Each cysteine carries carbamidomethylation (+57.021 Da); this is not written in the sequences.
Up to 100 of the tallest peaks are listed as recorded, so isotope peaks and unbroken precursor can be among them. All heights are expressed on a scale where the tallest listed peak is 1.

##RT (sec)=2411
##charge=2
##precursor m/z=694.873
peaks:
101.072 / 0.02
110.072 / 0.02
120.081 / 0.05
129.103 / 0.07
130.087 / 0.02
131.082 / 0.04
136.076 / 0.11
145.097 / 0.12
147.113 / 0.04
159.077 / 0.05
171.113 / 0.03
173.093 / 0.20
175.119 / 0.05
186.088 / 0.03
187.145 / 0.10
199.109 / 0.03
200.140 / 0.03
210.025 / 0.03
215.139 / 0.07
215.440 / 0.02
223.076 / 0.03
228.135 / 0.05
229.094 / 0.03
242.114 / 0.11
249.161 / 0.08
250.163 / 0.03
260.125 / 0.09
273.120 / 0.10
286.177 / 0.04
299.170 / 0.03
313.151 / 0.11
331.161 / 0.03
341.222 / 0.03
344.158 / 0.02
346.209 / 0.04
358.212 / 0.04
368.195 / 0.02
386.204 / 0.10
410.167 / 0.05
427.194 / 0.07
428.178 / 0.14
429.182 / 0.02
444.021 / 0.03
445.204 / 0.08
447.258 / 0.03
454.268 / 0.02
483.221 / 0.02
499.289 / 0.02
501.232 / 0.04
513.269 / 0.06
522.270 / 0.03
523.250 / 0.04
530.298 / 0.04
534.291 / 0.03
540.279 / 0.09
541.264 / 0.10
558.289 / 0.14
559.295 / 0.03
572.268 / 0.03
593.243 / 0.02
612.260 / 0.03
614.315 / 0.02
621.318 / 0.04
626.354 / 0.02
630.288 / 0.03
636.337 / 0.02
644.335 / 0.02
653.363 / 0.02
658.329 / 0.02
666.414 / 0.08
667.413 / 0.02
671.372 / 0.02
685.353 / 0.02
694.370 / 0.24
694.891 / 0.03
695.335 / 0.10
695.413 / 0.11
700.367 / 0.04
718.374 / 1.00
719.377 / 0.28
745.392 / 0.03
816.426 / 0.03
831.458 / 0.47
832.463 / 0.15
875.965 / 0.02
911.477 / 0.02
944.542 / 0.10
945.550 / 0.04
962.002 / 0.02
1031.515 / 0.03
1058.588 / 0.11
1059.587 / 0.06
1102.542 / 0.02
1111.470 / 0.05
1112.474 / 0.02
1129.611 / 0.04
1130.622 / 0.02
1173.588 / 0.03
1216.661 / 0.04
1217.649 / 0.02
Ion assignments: 147.113 is y1; 346.209 is y4; 447.258 is y5; 534.291 is y6; 621.318 is y7; 718.374 is y8; 831.458 is y9; 944.542 is y10; 1058.588 is y11; 1129.611 is y12; 1216.661 is y13; 173.093 is b2; 260.125 is b3; 331.161 is b4; 445.204 is b5; 558.289 is b6; 671.372 is b7; 129.103 is y1-H2O; 130.087 is y1-NH3; 200.140 is y2-H2O; 700.367 is y8-H2O; 242.114 is b3-H2O; 313.151 is b4-H2O; 427.194 is b5-H2O; 428.178 is b5-NH3; 540.279 is b6-H2O; 541.264 is b6-NH3; 653.363 is b7-H2O; 145.097 is a2; 530.298 is a6; 131.082 is int(AS-CO); 159.077 is int(AS); 186.088 is int(AN); 228.135 is int(NI); 273.120 is int(SAN); 299.170 is int(ANI); 344.158 is int(ASAN); 386.204 is int(SANI); 501.232 is int(PSSTGA); 429.182 is b5-NH3 13C; 559.295 is b6 13C; 719.377 is y8 13C; 832.463 is y9 13C; 945.550 is y10 13C; 1059.587 is y11 13C; 1130.622 is y12 13C
Ranking:
1) TASANIIPSSTGAAK	confident
PTMs: none | Calculated monoisotopic mass: 1387.7307 Da | Organism: Ectocarpus siliculosus | Precursor neutral mass: 1387.731 Da | Order taken from the database: T1-A2, G12-A14

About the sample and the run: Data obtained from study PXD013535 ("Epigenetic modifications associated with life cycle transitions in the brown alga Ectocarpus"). The specimen is from Ectocarpus siliculosus. Recorded for this sample: strain: Ec32; material: histones from isolated nuclei; extract: acid-extracted histones, SDS-PAGE gel band, protease digest. The peptides result from digestion with trypsin. Instrument and fragmentation method: Q Exactive HF-X, HCD.